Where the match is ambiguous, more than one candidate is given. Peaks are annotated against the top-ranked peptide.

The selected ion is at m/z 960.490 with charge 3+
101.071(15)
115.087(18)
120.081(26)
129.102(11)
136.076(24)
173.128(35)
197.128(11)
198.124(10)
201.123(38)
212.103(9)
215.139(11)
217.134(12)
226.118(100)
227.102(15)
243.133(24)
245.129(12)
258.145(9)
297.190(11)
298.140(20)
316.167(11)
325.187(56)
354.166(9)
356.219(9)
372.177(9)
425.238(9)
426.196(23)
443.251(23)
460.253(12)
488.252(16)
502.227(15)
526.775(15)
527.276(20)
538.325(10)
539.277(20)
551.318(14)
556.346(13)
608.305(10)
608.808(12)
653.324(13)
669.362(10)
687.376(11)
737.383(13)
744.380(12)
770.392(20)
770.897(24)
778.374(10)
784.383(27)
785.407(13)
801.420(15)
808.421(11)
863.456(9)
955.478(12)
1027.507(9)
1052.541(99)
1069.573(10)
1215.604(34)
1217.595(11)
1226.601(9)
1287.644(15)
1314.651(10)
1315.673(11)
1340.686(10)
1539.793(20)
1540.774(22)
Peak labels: {"y4": 551.32, "y6": 737.38, "y7": 808.42, "y8": 955.48, "y9": 1052.54, "y9²⁺": 526.78, "y10": 1215.60, "y10²⁺": 608.31, "y13": 1539.79, "y13²⁺": 770.39, "b2": 201.12, "b4": 443.25, "b6": 687.38, "b7": 801.42, "b9": 1027.51, "b11": 1226.60, "y1-H2O": 129.10, "y2-NH3": 258.15, "b4-H2O": 425.24, "b5-H2O": 538.33, "b6-H2O": 669.36, "b7-NH3": 784.38, "a2": 173.13, "int PQ-CO": 198.12, "int NP": 212.10, "int LE-CO": 215.14, "int PF-CO": 217.13, "int PQ": 226.12, "int PE": 227.10, "int LE": 243.13, "int PF": 245.13, "int PEA": 298.14, "int PFA": 316.17, "int PQV": 325.19, "int LEL": 356.22, "int PEAQ": 426.20, "int PQVY": 488.25, "int PFAAD": 502.23, "imm. Q": 101.07, "imm. F": 120.08, "imm. Y": 136.08, "y9²⁺ isotope": 527.28, "y10²⁺ isotope": 608.81, "y13²⁺ isotope": 770.90}
Suggested sequence: TVLELMNPEAQLPQVYPFAADLYQK selected as M+1, 35%; or TVLELMNPEAQLPQ[Deamidated]VYPFAADLYQK, 30%; or TVLELMNPEAQ[Deamidated]LPQVYPFAADLYQK, 25%
From protein: Ras GTPase-activating-like protein IQGAP1 (IQGAP1, P46940) | Position in protein: 407-431 | Protein's organism: Homo sapiens | Neutral mass: 2878.448 Da (M+1 peak)

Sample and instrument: The sample originates from Homo sapiens. Conditions of this sample: material: prostate tissue, formalin-fixed paraffin-embedded; method: Super-SILAC spike-in standard, SAX fractionation, Q Exactive; extract: whole cell protein extract, FASP digest. Proteins were proteolysed with trypsin. The data were collected using HCD fragmentation.